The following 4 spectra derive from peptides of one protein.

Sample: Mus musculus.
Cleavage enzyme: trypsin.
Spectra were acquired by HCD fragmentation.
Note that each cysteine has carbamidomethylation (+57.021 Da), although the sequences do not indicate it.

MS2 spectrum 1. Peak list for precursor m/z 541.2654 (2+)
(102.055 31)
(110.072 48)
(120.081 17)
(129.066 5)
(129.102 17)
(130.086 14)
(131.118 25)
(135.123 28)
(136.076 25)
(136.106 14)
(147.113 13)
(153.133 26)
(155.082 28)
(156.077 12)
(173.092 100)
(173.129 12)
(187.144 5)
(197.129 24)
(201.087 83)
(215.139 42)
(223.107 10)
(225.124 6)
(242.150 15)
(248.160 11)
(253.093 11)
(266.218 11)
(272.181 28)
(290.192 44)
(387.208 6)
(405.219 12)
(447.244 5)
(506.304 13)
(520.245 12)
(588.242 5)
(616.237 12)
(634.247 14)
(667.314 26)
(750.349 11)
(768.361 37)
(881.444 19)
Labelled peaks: {"102.055": "immonium E", "110.072": "immonium H", "120.081": "immonium F", "135.123": "y(1)-H2O", "136.106": "y(1)-NH3", "153.133": "y(1)", "173.092": "a(2)", "187.144": "int IT-CO", "197.129": "int IT-H2O", "201.087": "b(2)", "215.139": "int IT", "253.093": "int DH", "272.181": "y(2)-H2O", "290.192": "y(2)", "387.208": "y(3)-H2O", "405.219": "y(3)", "520.245": "y(4)", "667.314": "y(5)", "750.349": "y(6)-H2O", "768.361": "y(6)", "881.444": "y(7)"}
Matches:
1. AEITFDDHK(+6.02), confident

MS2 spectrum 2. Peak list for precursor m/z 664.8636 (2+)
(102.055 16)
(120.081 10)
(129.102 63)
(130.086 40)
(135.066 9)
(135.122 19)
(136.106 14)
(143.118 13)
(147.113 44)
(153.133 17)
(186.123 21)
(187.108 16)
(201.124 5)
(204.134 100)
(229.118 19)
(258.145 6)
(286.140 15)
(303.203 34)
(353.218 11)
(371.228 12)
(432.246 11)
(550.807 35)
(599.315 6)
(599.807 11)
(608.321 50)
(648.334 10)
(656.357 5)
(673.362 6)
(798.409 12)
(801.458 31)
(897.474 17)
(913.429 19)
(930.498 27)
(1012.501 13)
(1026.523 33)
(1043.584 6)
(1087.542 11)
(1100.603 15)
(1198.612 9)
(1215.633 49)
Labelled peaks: {"102.055": "immonium E", "129.102": "y(1)-H2O", "130.086": "y(1)-NH3", "147.113": "y(1)", "186.123": "y(2)-H2O", "187.108": "y(2)-NH3", "201.124": "a(2)", "204.134": "y(2)", "229.118": "b(2)", "258.145": "a(3)", "286.140": "b(3)", "303.203": "y(3)", "432.246": "y(4)", "550.807": "y(10)^2+", "599.315": "y(11)-H2O^2+", "599.807": "y(11)-NH3^2+", "608.321": "y(11)^2+", "798.409": "b(7)", "801.458": "y(7)", "897.474": "b(8)", "930.498": "y(8)", "1026.523": "b(9)", "1043.584": "y(9)", "1100.603": "y(10)", "1198.612": "y(11)-NH3", "1215.633": "y(11)"}
Matches:
1. IN(+0.98)GLENRVEVGK, confident

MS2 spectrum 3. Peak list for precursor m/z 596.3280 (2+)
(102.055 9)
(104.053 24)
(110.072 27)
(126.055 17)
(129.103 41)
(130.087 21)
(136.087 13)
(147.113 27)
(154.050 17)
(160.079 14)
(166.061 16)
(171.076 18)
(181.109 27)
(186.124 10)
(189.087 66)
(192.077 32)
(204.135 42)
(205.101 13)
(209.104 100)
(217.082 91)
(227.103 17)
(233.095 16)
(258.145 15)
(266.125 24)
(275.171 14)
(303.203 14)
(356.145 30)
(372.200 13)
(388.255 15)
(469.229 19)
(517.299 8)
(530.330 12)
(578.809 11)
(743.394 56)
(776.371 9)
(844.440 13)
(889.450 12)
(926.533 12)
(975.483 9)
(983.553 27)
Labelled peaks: {"102.055": "immonium E", "110.072": "immonium H", "129.103": "y(1)-H2O", "130.087": "y(1)-NH3", "147.113": "y(1)", "181.109": "a(2)", "186.124": "y(2)-H2O", "204.135": "y(2)", "209.104": "b(2)", "266.125": "b(3)", "303.203": "y(3)", "530.330": "y(6)", "776.371": "b(9)", "889.450": "b(10)", "926.533": "y(10)", "983.553": "y(11)"}
Matches:
1. AHGPGLEGGLVGK, confident

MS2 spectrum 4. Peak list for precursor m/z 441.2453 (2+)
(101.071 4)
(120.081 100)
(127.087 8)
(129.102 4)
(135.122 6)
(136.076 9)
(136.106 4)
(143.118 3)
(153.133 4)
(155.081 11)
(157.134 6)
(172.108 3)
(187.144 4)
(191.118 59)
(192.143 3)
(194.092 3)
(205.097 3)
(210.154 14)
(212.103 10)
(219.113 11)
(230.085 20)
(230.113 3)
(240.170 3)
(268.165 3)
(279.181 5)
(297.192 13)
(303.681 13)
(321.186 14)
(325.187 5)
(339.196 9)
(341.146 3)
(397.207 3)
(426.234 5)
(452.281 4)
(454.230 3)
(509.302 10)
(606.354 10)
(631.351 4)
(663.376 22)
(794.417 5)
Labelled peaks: {"120.081": "immonium F", "127.087": "int GP-CO", "135.122": "y(1)-H2O", "136.106": "y(1)-NH3", "153.133": "y(1)", "155.081": "int GP", "191.118": "a(2)", "192.143": "y(2)-H2O", "205.097": "int FG", "210.154": "y(2)", "212.103": "int GPG", "219.113": "b(2)", "268.165": "int PGI", "303.681": "y(6)^2+", "321.186": "y(3)-H2O", "325.187": "int GPGI", "339.196": "y(3)", "397.207": "int PGIE", "452.281": "y(4)", "454.230": "int PGIEG", "509.302": "y(5)", "606.354": "y(6)", "663.376": "y(7)"}
Matches:
1. AFGPGIEGK(+6.02), confident

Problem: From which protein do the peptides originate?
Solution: Filamin-B (Flnb, Q80X90).